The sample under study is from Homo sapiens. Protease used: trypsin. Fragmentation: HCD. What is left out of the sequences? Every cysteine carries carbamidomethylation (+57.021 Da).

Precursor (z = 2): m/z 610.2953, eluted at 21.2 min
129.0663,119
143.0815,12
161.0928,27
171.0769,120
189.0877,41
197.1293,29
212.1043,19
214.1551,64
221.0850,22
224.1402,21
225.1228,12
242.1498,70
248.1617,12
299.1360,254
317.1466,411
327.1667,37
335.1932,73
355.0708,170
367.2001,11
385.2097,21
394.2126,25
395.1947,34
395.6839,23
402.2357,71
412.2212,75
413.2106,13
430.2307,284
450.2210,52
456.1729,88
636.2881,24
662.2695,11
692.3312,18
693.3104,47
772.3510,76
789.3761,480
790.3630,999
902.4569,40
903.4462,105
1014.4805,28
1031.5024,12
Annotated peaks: 161.0928 is a2, 171.0769 is b2-H2O, 189.0877 is b2, 212.1043 is internal-PGG, 214.1551 is internal-QL-CO, 242.1498 is internal-QL, 248.1617 is y2, 299.1360 is b3-H2O, 317.1466 is b3, 335.1932 is y3, 395.6839 is y8++, 402.2357 is a4, 412.2212 is b4-H2O, 430.2307 is b4, 450.2210 is y4, 456.1729 is internal-PGGEN(deam), 636.2881 is y6, 693.3104 is y7, 772.3510 is y8-H2O, 790.3630 is y8, 903.4462 is y9, 1014.4805 is y10-NH3, 1031.5024 is y10
Putative peptide: STQLPGGEN(deam)STK
Conf.: 99%
Molecular formula: C49H82N14O22 | Backbone bonds with an ion: 8 of 11 | Source protein: ATPase PAAT (PAAT, Q9H8K7) | Precursor neutral mass: 1218.576 Da | Residues whose order the peaks leave open: S1-T2, G7-E8, T11-K12